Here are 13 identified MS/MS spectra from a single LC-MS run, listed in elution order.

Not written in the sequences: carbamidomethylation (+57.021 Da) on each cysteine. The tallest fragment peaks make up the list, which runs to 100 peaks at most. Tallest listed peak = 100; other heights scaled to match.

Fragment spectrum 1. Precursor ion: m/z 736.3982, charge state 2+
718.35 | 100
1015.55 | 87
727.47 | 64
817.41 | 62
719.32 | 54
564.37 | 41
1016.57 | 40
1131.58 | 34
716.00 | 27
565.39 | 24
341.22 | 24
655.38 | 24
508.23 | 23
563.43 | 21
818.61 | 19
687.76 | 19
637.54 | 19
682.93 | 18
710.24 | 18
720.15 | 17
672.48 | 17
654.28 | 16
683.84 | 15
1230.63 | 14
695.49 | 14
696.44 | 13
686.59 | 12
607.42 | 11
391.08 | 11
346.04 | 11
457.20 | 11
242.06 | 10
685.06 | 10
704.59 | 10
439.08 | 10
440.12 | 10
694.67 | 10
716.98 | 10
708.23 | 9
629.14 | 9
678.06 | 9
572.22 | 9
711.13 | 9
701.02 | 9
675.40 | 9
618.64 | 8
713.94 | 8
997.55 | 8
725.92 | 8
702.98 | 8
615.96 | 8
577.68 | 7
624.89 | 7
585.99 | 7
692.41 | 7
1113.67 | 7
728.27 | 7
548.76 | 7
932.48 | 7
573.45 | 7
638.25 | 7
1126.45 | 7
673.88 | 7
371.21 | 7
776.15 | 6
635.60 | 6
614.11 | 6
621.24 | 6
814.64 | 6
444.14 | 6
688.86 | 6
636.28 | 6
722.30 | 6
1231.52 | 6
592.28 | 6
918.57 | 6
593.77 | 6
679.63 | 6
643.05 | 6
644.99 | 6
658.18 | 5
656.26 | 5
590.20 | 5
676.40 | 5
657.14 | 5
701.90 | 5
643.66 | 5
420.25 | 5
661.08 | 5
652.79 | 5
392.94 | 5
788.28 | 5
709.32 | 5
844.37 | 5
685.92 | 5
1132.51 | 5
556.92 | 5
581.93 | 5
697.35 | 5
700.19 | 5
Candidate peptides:
#1 LQSQPTPPPGQPPK [very strong]
Explained peaks:
mz,ion
242.06,b2
341.22,y3
457.20,b4
508.23,y10(2+) or y5-H2O
572.22,y11(2+)
638.25,b6-NH3
655.38,b6
656.26,b6 isotope
727.47,precursor-H2O(2+)
817.41,y8
818.61,y8 isotope
997.55,y10-H2O
1015.55,y10
1016.57,y10 isotope
1131.58,b11
1132.51,b11 isotope
1230.63,y12
1231.52,y12 isotope

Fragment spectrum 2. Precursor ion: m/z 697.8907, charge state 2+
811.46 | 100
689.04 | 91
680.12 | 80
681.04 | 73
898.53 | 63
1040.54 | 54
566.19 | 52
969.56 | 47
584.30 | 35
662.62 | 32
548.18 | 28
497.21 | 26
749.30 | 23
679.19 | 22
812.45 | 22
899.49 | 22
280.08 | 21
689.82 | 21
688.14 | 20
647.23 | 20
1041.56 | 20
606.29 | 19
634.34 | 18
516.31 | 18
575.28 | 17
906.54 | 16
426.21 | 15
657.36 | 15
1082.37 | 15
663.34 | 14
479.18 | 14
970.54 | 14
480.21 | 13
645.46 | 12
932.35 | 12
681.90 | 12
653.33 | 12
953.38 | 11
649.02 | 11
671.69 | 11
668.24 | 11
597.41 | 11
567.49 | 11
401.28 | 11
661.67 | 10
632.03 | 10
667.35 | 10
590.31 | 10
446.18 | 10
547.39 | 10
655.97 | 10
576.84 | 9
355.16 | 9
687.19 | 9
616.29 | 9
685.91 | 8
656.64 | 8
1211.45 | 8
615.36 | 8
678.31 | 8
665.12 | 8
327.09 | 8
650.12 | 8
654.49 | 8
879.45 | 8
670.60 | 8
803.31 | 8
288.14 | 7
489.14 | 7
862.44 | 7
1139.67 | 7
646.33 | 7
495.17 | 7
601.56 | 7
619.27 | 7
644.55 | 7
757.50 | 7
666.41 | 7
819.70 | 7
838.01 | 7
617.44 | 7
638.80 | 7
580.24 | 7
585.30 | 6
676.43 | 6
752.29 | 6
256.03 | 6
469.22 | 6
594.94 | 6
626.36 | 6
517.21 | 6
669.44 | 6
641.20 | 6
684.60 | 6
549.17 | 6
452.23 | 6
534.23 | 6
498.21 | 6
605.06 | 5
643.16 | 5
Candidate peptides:
#1 SPAVAASPVVQAAAR [very strong]
Explained peaks:
mz,ion
256.03,b3
355.16,b4
426.21,b5
469.22,a6
479.18,b6-H2O
497.21,b6
516.31,y5
517.21,y5 isotope
566.19,b7-H2O
584.30,b7
585.30,b7 isotope
615.36,y6
653.33,a8
663.34,b8-H2O
689.04,precursor-H2O(2+)
811.46,y8
812.45,y8 isotope
879.45,b10
898.53,y9
899.49,y9 isotope
969.56,y10
970.54,y10 isotope
1040.54,y11
1041.56,y11 isotope
1139.67,y12

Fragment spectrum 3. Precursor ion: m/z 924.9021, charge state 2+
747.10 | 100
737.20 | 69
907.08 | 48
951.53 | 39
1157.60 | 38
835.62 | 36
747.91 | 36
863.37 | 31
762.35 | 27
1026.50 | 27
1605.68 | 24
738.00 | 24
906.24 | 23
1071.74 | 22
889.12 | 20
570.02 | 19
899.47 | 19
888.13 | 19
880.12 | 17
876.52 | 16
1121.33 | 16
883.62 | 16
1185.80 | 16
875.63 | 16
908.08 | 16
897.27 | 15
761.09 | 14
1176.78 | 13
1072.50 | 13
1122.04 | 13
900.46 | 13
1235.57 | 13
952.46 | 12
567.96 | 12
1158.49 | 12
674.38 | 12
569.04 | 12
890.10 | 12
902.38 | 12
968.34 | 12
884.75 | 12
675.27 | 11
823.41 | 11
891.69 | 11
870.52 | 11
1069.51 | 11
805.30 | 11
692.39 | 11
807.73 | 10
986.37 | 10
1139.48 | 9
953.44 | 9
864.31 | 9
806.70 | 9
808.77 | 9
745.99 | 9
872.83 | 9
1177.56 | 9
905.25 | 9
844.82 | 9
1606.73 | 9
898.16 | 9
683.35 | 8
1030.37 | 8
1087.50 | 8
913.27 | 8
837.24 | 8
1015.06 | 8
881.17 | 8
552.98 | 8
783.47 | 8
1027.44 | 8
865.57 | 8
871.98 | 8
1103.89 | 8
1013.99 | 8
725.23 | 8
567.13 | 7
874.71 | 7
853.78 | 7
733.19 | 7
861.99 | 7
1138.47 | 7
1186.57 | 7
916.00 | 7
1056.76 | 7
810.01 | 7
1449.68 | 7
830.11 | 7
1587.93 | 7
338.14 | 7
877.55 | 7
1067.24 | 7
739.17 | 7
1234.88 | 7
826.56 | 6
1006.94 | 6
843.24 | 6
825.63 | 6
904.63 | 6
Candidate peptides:
#1 TDTCTIMYTSGTTGDPK [strong]
Explained peaks:
mz,ion
674.38,b6-H2O
692.39,b6
762.35,y8
805.30,b7-H2O
823.41,b7
863.37,y9
864.31,y9 isotope
916.00,precursor-H2O(2+)
968.34,b8-H2O
986.37,b8
1026.50,y10
1027.44,y10 isotope
1069.51,b9-H2O
1087.50,b9
1139.48,y11-H2O
1157.60,y11
1158.49,y11 isotope
1605.68,b15
1606.73,b15 isotope

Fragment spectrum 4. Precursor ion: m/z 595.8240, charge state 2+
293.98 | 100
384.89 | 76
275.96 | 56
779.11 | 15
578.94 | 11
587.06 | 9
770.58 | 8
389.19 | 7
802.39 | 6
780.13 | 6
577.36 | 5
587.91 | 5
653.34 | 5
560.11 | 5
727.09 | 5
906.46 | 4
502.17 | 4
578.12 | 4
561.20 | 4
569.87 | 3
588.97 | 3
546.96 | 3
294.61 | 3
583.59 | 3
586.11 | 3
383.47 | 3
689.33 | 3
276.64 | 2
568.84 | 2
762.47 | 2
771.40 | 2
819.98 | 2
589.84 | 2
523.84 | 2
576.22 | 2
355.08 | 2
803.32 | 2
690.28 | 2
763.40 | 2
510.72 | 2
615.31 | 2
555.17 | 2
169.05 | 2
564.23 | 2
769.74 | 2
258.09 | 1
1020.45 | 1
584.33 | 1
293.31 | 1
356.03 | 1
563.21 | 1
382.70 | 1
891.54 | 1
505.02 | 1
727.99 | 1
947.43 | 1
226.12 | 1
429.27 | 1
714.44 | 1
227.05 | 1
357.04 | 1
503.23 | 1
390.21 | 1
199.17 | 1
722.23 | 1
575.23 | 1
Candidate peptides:
#1 AVEEFIINQK [strong]
Explained peaks:
mz,ion
389.19,y3
390.21,y3 isotope
502.17,y4
503.23,y4 isotope
587.06,precursor-H2O(2+)
689.33,b6
762.47,y6
802.39,b7
803.32,b7 isotope

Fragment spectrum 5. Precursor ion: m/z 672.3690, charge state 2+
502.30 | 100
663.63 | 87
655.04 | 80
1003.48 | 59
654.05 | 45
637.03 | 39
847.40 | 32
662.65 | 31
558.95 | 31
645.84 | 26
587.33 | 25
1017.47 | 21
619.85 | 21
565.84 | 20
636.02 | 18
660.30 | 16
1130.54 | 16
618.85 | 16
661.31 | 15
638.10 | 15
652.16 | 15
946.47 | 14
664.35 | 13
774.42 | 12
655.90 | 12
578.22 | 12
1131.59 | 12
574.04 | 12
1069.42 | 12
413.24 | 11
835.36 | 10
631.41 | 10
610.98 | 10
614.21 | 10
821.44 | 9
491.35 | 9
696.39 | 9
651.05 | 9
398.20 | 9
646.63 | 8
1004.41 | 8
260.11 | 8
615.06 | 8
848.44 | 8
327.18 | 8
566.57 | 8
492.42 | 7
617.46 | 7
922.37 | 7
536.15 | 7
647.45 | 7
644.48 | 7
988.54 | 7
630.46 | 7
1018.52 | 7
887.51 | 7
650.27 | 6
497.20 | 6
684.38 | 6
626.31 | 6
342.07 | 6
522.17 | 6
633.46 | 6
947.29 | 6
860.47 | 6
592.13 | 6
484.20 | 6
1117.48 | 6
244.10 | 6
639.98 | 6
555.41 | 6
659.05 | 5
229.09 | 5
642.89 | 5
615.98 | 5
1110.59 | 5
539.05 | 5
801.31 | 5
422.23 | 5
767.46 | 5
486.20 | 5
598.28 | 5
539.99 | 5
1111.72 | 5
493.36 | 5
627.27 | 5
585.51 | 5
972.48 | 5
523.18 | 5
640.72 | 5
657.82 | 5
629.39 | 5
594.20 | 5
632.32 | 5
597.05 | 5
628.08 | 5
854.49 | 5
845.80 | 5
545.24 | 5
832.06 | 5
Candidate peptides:
#1 NVLAVYEAHLSK [very strong]
Explained peaks:
mz,ion
327.18,b3
398.20,b4
484.20,y4
497.20,b5
555.41,y5
565.84,y10(2+)
660.30,b6
663.63,precursor-H2O(2+)
684.38,y6
847.40,y7
848.44,y7 isotope
860.47,b8
946.47,y8
947.29,y8 isotope
1017.47,y9
1018.52,y9 isotope
1110.59,b10
1130.54,y10
1131.59,y10 isotope

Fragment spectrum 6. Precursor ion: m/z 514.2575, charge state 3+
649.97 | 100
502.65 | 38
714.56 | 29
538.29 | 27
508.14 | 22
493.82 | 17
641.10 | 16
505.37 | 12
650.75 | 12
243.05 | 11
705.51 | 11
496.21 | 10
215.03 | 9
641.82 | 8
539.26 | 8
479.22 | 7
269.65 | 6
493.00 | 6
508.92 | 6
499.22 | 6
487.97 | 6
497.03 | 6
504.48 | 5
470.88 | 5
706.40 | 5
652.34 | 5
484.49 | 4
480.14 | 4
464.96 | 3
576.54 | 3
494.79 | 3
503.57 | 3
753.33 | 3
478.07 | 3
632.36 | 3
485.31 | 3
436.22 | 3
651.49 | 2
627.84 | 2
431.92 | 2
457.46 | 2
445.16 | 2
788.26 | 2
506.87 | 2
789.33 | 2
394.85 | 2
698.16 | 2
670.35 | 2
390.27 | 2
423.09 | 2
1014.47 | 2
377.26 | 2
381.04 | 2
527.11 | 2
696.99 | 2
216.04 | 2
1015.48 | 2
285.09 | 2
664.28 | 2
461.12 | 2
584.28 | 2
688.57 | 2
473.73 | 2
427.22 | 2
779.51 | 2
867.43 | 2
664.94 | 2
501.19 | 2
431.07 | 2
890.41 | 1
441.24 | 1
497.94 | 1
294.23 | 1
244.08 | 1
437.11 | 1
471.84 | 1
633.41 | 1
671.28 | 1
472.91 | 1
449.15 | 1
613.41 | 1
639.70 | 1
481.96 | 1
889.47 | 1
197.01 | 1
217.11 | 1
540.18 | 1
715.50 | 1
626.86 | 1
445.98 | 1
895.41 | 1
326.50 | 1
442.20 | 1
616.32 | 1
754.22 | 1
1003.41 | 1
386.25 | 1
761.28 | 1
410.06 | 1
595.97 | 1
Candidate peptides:
#1 LEFHFNTNPFFK [very strong]
Explained peaks:
mz,ion
215.03,a2
243.05,b2
390.27,b3
394.85,b6(2+)
502.65,b8(2+)
508.14,y8(2+)
538.29,y4
539.26,y4 isotope
576.54,y9(2+)
641.10,y10-H2O(2+)
649.97,y10(2+)
652.34,y5
705.51,y11-H2O(2+)
714.56,y11(2+)
753.33,y6
754.22,y6 isotope
788.26,b6
1014.47,y8

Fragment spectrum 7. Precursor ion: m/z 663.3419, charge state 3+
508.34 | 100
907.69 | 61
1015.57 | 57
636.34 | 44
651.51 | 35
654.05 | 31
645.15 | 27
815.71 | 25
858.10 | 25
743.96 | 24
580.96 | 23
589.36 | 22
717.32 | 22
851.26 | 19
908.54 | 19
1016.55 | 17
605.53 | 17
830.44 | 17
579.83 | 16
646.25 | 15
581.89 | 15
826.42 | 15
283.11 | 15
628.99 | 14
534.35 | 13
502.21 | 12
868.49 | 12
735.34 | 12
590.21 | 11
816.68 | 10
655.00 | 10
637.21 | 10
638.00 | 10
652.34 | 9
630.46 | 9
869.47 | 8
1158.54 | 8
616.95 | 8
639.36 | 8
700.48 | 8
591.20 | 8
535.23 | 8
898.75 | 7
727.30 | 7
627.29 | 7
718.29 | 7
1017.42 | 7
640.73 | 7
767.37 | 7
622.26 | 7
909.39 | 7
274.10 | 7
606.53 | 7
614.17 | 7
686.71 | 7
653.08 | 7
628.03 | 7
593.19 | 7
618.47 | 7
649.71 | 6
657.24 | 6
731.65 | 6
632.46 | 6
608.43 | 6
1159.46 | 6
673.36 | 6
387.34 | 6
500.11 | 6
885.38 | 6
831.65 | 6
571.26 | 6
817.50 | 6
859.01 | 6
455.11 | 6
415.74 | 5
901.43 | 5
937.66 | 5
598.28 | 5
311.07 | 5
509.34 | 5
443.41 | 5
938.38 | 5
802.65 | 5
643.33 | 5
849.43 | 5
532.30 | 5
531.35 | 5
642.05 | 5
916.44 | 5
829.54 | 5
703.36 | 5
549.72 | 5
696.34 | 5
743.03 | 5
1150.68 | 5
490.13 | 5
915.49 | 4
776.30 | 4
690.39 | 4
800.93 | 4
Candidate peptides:
#1 QLQDLEVTCALQSDLVR [very strong]
Explained peaks:
mz,ion
274.10,y2
387.34,y3
502.21,y4
531.35,y9(2+)
579.83,b10(2+)
589.36,y5
590.21,y5 isotope
598.28,b5
636.34,b11(2+)
700.48,b12(2+)
717.32,y6
718.29,y6 isotope
727.30,b6
826.42,b7
830.44,y7
858.10,b15(2+)
901.43,y8
907.69,b16(2+)
1158.54,b10
1159.46,b10 isotope

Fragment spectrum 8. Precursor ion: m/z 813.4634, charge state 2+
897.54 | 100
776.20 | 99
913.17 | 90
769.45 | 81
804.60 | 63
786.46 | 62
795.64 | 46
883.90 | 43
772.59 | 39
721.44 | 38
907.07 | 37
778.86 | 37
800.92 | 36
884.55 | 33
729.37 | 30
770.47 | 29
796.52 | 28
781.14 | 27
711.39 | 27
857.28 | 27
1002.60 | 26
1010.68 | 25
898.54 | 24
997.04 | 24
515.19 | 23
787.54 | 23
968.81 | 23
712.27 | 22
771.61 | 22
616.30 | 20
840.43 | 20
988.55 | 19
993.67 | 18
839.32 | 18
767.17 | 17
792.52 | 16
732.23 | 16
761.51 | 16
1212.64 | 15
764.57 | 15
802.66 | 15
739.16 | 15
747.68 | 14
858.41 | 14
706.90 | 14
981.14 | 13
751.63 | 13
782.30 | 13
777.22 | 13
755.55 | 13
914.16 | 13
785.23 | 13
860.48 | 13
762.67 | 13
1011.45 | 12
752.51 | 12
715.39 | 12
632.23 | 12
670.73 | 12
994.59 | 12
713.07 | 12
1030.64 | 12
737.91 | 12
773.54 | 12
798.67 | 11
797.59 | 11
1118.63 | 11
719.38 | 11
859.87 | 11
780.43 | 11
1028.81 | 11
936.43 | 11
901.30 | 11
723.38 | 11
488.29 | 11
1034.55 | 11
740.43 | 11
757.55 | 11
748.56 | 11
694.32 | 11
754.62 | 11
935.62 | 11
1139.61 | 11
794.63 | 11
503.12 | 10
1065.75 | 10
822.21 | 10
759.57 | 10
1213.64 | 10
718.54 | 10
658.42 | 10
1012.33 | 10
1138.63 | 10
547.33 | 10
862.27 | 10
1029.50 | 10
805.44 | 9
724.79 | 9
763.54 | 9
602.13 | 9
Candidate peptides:
#1 LATQSDIGAPLASLLR [very strong]
Explained peaks:
mz,ion
488.29,y4
616.30,b6
711.39,b7-H2O
721.44,y14(2+)
729.37,b7
769.45,y7
770.47,y7 isotope
786.46,b8
787.54,b8 isotope
804.60,precursor-H2O(2+)
840.43,y8 or b9-NH3
897.54,y9
898.54,y9 isotope
936.43,b10-H2O
1010.68,y10
1138.63,b12
1212.64,y12
1213.64,y12 isotope

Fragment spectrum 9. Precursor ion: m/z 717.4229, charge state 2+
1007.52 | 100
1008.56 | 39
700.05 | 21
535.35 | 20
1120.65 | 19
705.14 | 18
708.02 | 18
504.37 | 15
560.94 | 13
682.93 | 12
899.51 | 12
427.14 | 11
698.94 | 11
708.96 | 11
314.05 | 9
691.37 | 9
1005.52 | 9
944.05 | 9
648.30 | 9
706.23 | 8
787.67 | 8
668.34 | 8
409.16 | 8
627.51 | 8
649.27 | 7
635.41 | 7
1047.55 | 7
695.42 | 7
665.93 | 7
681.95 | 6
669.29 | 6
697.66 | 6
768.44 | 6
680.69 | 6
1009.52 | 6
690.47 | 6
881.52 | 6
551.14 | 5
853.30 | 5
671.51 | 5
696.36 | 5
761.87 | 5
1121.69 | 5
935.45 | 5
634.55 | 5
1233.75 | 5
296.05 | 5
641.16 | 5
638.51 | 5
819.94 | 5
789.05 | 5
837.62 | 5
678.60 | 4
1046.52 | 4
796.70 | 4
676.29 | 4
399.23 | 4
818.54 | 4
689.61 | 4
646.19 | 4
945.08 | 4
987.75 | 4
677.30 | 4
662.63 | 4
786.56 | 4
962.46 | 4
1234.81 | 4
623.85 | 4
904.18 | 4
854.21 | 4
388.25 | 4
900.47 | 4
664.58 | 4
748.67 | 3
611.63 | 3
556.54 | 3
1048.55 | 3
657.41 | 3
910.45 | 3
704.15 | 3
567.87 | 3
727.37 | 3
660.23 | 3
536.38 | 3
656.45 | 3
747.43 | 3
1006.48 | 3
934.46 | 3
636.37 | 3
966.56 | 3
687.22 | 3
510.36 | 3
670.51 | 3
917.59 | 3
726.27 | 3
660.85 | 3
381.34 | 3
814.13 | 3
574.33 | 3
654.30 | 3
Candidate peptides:
#1 EAILPYVLFIQK [very strong]
Explained peaks:
mz,ion
296.05,b3-H2O
314.05,b3
388.25,y3
399.23,a4
409.16,b4-H2O
427.14,b4
504.37,y8(2+)
535.35,y4
536.38,y4 isotope
560.94,y9(2+)
648.30,y5
687.22,b6
747.43,y6
768.44,b7-H2O
881.52,b8-H2O
899.51,b8
900.47,b8 isotope
910.45,y7
1007.52,y8
1008.56,y8 isotope
1046.52,b9
1120.65,y9
1121.69,y9 isotope
1233.75,y10
1234.81,y10 isotope

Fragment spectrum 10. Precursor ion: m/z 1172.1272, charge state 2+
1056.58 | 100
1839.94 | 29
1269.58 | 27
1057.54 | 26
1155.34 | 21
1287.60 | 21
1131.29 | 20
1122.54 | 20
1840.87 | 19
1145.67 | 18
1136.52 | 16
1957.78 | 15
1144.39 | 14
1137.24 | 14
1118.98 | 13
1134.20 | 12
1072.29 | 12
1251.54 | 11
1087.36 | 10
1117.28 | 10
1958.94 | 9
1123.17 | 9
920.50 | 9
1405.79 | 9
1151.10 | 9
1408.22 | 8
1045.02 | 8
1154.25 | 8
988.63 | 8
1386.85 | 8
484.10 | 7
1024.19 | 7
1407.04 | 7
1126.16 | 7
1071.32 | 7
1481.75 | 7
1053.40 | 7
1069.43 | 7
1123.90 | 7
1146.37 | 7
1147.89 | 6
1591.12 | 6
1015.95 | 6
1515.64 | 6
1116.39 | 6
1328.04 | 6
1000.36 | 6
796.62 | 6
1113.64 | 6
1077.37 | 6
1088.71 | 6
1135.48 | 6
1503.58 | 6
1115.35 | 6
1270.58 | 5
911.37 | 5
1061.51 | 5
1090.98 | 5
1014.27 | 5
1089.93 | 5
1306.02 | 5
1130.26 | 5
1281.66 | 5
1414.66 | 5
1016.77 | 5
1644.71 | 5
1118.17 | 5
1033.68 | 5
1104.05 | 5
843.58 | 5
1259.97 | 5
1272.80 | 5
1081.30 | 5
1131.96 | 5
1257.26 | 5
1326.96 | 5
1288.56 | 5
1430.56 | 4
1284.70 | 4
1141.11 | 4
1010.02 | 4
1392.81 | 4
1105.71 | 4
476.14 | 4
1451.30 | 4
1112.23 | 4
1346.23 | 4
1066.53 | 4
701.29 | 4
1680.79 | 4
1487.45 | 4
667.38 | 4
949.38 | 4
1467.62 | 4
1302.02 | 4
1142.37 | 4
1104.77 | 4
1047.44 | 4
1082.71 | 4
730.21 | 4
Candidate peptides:
#1 SIFGVPVEEETVPYPSLIPAAK [strong]
Explained peaks:
mz,ion
476.14,a5
920.50,y17(2+)
1056.58,y10
1057.54,y10 isotope
1069.43,b10-H2O
1072.29,y20(2+)
1087.36,b10
1155.34,y11
1269.58,b12-H2O
1270.58,b12-H2O isotope
1287.60,b12
1288.56,b12 isotope
1644.71,b15
1839.94,y17
1840.87,y17 isotope
1957.78,b18
1958.94,b18 isotope

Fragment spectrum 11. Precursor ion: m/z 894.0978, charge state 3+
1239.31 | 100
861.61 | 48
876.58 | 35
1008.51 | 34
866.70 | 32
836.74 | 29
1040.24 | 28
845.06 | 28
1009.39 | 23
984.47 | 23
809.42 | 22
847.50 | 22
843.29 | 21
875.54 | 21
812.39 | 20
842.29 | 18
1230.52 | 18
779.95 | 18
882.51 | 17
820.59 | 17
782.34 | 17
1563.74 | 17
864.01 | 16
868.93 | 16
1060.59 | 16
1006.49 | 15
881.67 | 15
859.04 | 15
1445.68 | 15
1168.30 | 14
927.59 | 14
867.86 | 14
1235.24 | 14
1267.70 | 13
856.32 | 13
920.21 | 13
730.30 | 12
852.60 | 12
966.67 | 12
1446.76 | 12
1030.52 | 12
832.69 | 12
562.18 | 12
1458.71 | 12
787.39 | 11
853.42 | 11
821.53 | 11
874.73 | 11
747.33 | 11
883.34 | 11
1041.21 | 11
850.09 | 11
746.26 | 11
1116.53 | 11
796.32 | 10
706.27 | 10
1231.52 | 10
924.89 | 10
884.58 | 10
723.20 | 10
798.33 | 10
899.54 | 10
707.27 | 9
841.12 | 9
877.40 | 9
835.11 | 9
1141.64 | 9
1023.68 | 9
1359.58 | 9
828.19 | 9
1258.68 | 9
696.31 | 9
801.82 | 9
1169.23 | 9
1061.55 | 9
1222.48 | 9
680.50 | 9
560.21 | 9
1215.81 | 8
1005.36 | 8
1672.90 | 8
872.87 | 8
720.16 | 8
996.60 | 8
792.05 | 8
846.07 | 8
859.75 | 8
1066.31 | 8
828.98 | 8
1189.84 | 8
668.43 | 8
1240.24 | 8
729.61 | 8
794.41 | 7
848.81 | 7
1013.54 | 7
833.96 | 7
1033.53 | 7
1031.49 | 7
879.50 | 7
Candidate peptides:
#1 FVVTDPENQSLEVDVFDWEQVGK [very strong]
Explained peaks:
mz,ion
560.21,y5
562.18,b5
680.50,b12(2+)
746.26,y6
782.34,y13(2+)
787.39,b14(2+)
861.61,y7
1008.51,y8
1009.39,y8 isotope
1013.54,b9-NH3
1030.52,b9
1031.49,b9 isotope
1168.30,y20(2+)
1189.84,b20(2+)
1222.48,y10
1230.52,b11
1231.52,b11 isotope
1239.31,b21(2+)
1359.58,b12
1458.71,b13
1563.74,y13
1672.90,b15

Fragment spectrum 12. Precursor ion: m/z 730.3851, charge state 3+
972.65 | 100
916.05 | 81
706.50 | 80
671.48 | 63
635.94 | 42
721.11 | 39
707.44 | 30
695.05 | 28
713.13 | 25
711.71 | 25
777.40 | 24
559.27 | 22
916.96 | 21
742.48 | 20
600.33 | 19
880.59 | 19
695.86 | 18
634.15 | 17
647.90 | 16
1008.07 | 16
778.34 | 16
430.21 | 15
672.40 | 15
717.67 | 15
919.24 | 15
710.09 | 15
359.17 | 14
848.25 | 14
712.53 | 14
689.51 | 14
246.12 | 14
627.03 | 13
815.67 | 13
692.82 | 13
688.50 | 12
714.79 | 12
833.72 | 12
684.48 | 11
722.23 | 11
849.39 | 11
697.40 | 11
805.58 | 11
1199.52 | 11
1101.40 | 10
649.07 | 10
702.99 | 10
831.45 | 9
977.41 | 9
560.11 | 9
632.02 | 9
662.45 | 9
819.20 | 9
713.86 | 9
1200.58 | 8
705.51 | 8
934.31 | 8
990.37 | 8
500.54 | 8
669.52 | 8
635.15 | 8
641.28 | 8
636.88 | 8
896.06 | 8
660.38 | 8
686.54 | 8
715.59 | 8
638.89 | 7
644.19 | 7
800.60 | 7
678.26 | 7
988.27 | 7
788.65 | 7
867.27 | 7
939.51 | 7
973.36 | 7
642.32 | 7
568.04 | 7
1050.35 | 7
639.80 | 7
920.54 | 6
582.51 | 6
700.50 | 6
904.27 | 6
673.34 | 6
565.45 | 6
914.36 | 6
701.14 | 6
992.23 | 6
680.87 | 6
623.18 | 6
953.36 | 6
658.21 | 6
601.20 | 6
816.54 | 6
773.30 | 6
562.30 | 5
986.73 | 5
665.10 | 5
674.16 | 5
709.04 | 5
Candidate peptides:
#1 LTELALDSADAVAAAAFEALAR [very strong]
Explained peaks:
mz,ion
246.12,y2
359.17,y3
430.21,y4
559.27,y5
560.11,y5 isotope
600.33,b12(2+)
635.94,b13(2+)
641.28,b6
662.45,b14-H2O(2+)
671.48,b14(2+)
706.50,y6 or b15(2+)
717.67,y15(2+)
742.48,b16(2+)
777.40,y7
831.45,y17(2+) or y8-NH3
880.59,b18(2+)
916.05,b19(2+)
972.65,b20(2+)
990.37,y10
1008.07,b21(2+)
1199.52,b12
1200.58,b12 isotope

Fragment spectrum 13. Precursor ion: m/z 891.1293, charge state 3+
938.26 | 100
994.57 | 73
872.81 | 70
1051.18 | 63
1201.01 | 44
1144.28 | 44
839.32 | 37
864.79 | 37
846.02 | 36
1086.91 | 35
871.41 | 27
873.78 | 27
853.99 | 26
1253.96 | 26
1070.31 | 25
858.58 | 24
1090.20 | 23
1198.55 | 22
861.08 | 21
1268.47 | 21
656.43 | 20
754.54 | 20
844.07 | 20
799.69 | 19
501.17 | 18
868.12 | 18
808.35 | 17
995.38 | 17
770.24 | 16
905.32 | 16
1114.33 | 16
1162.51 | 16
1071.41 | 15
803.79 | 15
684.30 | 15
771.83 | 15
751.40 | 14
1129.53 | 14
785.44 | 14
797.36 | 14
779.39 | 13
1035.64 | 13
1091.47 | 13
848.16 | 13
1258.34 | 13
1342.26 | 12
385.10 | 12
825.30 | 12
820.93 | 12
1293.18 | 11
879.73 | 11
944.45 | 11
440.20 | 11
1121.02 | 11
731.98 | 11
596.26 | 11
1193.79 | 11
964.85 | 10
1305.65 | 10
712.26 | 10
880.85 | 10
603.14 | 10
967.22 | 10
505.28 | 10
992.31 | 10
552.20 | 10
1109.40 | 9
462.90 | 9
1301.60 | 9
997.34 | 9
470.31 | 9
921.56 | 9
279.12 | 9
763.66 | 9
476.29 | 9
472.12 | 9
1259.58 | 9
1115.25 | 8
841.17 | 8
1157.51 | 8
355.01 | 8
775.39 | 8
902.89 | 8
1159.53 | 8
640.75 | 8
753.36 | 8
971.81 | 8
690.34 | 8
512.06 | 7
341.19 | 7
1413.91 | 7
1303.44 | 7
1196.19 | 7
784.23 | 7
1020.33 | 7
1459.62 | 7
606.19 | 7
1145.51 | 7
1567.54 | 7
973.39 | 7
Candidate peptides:
#1 GVDLDALLDMSTEDLVQLFPARPR [strong]
Explained peaks:
mz,ion
385.10,b4
596.26,y5
656.43,y11(2+) or a7
684.30,b7
779.39,b8-H2O
797.36,b8
839.32,y22(3+)
938.26,y16(2+)
994.57,y17(2+)
1051.18,y18(2+)
1086.91,y19(2+) or b20(2+)
1144.28,y20(2+)
1201.01,y21(2+) or b22(2+)
1258.34,y22(2+)

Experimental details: Enzyme: trypsin. Fragmented by CID. Low-resolution MS/MS; allow 0.5 m/z on fragment masses.